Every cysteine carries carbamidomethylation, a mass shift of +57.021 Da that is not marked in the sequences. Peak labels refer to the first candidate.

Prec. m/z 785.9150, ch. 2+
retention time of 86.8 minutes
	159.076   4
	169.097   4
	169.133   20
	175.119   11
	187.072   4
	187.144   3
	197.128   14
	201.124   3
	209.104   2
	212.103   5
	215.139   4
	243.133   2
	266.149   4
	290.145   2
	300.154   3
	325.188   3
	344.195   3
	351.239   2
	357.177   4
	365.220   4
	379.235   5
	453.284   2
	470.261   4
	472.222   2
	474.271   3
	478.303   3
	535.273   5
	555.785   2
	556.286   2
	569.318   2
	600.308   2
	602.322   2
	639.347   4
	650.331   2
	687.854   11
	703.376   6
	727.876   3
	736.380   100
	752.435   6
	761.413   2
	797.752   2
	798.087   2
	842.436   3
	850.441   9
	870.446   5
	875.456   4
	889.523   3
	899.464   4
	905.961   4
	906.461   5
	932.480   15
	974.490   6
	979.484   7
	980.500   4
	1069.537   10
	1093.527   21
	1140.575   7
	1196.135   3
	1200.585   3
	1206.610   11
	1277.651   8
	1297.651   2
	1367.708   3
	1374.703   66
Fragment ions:
736.380 y13^2+
1374.703 y12
1093.527 y9
169.133 a2
197.128 b2
175.119 y1
687.854 y12^2+
1206.610 y10
850.441 y7
1277.651 y11
979.484 y8
703.376 y6
379.235 internal PPAI
169.097 internal PA
357.177 internal INQ(+0.98)
365.220 b4
266.149 internal PPA
474.271 y4
478.303 b5
300.154 internal ALD
290.145 y2
602.322 y5
Putative peptide: VPPAINQ(+0.98)FTQALDR (high)
Modified residues: deamidation on Q7 | Molecular formula: C70H111N19O22 | Bonds covered: 12 of 13 | Source protein: Large ribosomal subunit protein eL8 (RPL7A, P62424) | Neutral mass: 1569.815 Da | Residues the ladder does not order: A11-L12

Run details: Sample: Homo sapiens. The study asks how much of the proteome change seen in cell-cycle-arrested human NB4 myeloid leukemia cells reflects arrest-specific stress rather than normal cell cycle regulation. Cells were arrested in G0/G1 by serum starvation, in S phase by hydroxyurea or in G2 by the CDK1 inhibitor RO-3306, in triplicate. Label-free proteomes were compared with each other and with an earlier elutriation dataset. Recorded for this sample: strain: NB4; material: cells; medium: RPMI-1640; method: label-free nanoLC-MS/MS, Q Exactive, Top10 HCD. The protease used was trypsin. Fragmentation type: HCD.